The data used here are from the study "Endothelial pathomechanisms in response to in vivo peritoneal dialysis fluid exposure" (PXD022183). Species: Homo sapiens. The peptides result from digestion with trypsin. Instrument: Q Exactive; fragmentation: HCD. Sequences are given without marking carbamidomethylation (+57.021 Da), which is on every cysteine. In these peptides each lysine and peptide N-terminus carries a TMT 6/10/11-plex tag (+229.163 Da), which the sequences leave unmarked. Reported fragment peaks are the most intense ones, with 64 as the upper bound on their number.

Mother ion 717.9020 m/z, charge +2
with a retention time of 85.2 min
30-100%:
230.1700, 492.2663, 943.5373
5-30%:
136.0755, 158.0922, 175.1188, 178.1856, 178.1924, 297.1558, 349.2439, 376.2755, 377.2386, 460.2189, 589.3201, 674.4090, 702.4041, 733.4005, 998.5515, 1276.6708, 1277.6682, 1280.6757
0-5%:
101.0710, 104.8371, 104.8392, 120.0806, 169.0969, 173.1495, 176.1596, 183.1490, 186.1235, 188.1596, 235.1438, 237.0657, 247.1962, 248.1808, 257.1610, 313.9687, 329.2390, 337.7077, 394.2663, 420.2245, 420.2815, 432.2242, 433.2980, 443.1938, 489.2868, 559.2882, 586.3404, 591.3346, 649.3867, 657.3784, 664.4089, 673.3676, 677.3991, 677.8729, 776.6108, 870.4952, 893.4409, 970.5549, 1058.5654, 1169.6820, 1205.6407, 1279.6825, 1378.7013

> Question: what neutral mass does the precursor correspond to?
Using (m/z − 1.00728) × 2, the mass is 1433.789 Da.

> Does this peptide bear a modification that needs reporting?
No, none.

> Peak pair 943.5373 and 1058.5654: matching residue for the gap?
Spacing 115.0281 -> aspartate (D), residue mass 115.0269.

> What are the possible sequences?
FDPIPAQYVR
ID confidence: 99%

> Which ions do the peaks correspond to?
  101.07 imm. Q
  120.08 imm. F
  136.08 imm. Y
  158.09 y(1)-NH3
  169.10 internal-PA
  175.12 y(1)
  230.17 cleaved tag
  257.16 y(2)-NH3
  297.16 internal-PAQ
  349.24 a(1)
  377.24 b(1)
  420.22 y(3)-NH3
  460.22 internal-PAQY
  492.27 b(2)
  559.29 internal-PAQYV
  589.32 b(3)
  674.41 a(4)
  702.40 b(4)
  733.40 y(6)
  870.50 b(6)
  943.54 y(8)
  970.55 a(7)
  998.55 b(7)
  1058.57 y(9)

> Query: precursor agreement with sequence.
Theory gives m/z 717.9008; the error is then +1.7 ppm.

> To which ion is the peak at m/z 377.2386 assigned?
The peak at m/z 377.2386 is the ion b(1), which here means the first residue (F), charge 1+.

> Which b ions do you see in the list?
b1, b2, b3, b4, b6 and b7.